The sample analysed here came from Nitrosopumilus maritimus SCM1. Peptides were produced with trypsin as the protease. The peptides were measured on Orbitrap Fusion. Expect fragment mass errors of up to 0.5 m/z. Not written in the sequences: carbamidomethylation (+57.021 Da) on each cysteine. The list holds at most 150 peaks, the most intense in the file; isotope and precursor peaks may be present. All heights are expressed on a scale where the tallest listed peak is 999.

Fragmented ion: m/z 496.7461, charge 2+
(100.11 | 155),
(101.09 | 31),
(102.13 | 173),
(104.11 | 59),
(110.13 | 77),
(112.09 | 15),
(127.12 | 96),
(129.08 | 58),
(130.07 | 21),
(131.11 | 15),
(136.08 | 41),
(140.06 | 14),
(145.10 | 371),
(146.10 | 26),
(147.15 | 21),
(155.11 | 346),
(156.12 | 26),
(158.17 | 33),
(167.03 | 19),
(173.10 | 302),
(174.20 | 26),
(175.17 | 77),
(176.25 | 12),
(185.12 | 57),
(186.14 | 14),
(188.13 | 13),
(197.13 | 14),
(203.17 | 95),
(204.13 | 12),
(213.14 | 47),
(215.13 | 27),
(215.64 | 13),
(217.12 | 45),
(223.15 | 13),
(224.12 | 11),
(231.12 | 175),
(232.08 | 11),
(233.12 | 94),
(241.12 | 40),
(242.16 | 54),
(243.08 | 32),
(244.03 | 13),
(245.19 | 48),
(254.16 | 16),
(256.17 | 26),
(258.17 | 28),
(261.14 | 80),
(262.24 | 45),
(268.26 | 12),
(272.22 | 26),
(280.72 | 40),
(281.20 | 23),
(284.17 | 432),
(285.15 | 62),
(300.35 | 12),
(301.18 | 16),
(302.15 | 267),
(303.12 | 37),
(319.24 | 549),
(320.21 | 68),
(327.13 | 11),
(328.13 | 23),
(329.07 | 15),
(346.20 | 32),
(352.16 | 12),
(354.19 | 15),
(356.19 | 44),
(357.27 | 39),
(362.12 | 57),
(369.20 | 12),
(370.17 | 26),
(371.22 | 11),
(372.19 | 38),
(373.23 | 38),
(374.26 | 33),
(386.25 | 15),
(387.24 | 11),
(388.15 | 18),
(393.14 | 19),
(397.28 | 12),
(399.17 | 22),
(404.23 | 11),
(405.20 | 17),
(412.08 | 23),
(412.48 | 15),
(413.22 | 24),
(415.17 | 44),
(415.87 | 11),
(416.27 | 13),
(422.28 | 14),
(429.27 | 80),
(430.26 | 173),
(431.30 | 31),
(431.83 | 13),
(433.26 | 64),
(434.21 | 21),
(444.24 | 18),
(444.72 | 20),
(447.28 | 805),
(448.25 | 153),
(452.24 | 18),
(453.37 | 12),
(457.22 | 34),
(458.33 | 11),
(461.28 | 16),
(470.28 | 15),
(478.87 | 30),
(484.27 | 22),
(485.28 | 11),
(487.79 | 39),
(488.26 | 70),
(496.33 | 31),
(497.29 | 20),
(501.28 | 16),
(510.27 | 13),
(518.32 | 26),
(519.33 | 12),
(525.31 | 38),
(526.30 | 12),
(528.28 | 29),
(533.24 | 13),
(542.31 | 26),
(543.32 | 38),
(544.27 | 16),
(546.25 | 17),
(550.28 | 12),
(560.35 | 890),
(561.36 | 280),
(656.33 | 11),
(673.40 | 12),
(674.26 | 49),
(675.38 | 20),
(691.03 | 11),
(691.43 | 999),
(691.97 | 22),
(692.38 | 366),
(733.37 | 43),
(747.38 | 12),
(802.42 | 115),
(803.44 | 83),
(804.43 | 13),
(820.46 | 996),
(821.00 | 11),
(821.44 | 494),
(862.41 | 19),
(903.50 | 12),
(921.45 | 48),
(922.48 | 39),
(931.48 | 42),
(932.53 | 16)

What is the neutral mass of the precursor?
991.478 Da, where the mass equals 2 times (m/z − 1.00728).

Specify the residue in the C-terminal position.
That is arginine (R).

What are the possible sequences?
ATEMLQGSR
Posterior probability: 0.99

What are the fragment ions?
y1 at 175.17, y2 at 262.24, y3 at 319.24, y4 at 447.28, y5 at 560.35, y6 at 691.43, y7 at 820.46, y8 at 921.45, b2 at 173.10, b3 at 302.15, b4 at 433.26, b6 at 674.26, y1-NH3 at 158.17, y2-NH3 at 245.19, y4-H2O at 429.27, y4-NH3 at 430.26, y5-H2O at 542.31, y5-NH3 at 543.32, y7-H2O at 802.42, b2-H2O at 155.11, b3-H2O at 284.17, b4-H2O at 415.17, b5-H2O at 528.28, a2 at 145.10, a5 at 518.32, immonium M at 104.11, y4-NH3 isotope at 431.30, b4 isotope at 434.21, y4 isotope at 448.25, y5-NH3 isotope at 544.27, y5 isotope at 561.36, b6 isotope at 675.38

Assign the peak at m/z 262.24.
What appears at m/z 262.24 is y2, namely the last 2 residues (SR), charge 1+.

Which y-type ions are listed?
y1, y2, y3, y4, y5, y6, y7 and y8.

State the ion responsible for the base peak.
At m/z 691.43 the ion is y6, which denotes the last 6 residues (MLQGSR), charge 1+.